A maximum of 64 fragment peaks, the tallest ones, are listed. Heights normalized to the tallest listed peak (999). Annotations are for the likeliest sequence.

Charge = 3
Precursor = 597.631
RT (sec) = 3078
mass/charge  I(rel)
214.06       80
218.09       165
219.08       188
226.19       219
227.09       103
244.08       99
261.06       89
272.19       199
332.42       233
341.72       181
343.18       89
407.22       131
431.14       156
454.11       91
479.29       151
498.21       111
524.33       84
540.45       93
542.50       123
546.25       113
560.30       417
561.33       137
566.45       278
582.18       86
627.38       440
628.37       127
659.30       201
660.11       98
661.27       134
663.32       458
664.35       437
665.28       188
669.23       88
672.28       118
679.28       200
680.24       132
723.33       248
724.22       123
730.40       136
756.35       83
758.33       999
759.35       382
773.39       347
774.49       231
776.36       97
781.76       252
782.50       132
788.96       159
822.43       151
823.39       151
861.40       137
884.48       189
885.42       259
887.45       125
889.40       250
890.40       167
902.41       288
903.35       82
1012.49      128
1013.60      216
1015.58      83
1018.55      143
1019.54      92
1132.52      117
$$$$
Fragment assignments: 218.09 = y2; 431.14 = y4; 560.30 = y5; 659.30 = y6; 773.39 = y7; 902.41 = y8; 498.21 = b4; 627.38 = b5; 758.33 = b6; 889.40 = b7; 1018.55 = b8; 1132.52 = b9; 756.35 = y7-NH3; 885.42 = y8-NH3; 730.40 = a6; 561.33 = y5 isotope; 628.37 = b5 isotope; 660.11 = y6 isotope; 759.35 = b6 isotope; 890.40 = b7 isotope; 903.35 = y8 isotope; 1019.54 = b8 isotope
Proposed peptide: LIRDEMMENVENVAK
Certainty: almost certain, 99%
PTMs: none; Elemental formula: C74H127N21O26S2; Theoretical neutral mass: 1789.8703 Da; Bonds covered: 9 of 14; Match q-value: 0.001; Neutral mass: 1789.871 Da

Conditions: The sample originates from Arabidopsis thaliana. Sample details: genotype: DCS6 overexpression (YFP tag); treatment: immunoprecipitation bait DCS6 (YFP tag). Digestion was done with trypsin. Measured on Orbitrap Fusion (HCD). Expect fragment mass errors of up to 0.5 m/z.